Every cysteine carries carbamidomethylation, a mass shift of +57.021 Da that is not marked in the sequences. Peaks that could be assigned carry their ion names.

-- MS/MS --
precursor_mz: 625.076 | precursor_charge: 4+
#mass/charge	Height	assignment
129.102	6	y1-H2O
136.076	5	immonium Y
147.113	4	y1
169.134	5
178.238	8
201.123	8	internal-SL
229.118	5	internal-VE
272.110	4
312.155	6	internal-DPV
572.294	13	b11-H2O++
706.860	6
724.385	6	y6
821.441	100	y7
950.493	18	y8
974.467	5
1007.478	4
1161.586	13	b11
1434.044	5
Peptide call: KHPDPVVETASLSSVEPVDVTYK
Probability: 60%
Observed mass: 2496.275 Da

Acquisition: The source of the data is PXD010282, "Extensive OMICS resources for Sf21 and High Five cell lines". The study covers Spodoptera frugiperda and Trichoplusia ni. Sample conditions: strain: High Five; material: cells; extract: tryptic peptides, high pH reversed-phase prefractionated; method: MaxQuant Andromeda peak list, HCD FTMS. The proteins had been digested by trypsin. Multiply charged fragments may be listed at their singly charged m/z, since the data were charge-deconvoluted.